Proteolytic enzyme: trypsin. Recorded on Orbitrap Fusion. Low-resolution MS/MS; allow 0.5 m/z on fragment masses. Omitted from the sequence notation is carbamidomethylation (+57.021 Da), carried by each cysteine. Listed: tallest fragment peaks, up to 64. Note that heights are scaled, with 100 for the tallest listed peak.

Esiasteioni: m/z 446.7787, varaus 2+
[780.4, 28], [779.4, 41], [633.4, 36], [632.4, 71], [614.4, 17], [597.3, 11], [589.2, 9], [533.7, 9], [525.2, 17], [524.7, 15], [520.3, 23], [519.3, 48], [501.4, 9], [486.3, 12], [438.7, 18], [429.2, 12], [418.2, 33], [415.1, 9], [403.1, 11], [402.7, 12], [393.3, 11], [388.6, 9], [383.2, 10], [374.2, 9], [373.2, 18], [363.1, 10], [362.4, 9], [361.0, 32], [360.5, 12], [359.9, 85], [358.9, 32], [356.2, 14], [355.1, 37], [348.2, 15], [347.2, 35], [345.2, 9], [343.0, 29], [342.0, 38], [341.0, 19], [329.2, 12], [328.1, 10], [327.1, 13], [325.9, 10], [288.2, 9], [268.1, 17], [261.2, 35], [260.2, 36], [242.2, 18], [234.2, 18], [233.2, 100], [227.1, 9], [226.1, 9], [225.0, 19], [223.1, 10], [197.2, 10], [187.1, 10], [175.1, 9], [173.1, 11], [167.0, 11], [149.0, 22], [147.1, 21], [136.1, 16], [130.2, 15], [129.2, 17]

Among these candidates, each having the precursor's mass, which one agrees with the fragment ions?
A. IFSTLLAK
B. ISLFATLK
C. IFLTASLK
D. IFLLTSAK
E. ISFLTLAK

Choice C, IFLTASLK. b and y ion matches: 6 for A, 6 for B, 9 for C, 7 for D and 4 for E.

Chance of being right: 0.99
Peak labels: 147.1 [y1], 233.2 [a2], 242.2 [y2-H2O], 260.2 [y2], 329.2 [y3-H2O], 347.2 [y3], 374.2 [b3], 418.2 [y4], 519.3 [y5], 614.4 [y6-H2O], 632.4 [y6], 779.4 [y7]